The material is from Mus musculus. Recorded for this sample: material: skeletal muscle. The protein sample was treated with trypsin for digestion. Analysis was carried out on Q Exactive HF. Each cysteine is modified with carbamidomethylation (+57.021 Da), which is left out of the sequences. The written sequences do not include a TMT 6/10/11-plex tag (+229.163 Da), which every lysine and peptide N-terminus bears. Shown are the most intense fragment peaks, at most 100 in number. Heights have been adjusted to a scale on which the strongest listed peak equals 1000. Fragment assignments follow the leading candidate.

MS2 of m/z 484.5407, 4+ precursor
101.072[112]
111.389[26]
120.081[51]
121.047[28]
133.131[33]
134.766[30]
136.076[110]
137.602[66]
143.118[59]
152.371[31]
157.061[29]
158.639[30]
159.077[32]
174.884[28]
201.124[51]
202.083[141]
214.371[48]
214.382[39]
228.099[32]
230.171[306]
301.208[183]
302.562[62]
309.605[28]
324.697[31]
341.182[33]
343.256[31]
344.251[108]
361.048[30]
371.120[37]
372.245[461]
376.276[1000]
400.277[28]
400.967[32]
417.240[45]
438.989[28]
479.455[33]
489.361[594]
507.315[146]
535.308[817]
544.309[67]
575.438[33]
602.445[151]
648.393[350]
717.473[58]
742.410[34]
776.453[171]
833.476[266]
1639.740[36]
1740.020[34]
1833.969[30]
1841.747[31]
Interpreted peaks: 376.28 is y1 | 535.31 is b3 | 489.36 is y2 | 372.25 is b2 | 648.39 is b4 | 230.17 is intact tag | 833.48 is b6 | 301.21 is b1 | 776.45 is b5 | 602.45 is y3 | 507.32 is a3 | 202.08 is int. NS | 101.07 is imm. Q | 136.08 is imm. Y | 344.25 is a2 | 717.47 is y4 | 159.08 is int. SA
Possible sequences:
- AAYLQGLNSADLLK - almost certain, 99%
Modified residues: only the fixed ones | Chemical formula: C82[13C]8H149N19[15N]2O25 | Intensity explained: 80% | From protein: Myosin-2 (Myh2, G3UW82) | Position in protein: 387-400 | Organism: Mus musculus | Order taken from the database: L7-A10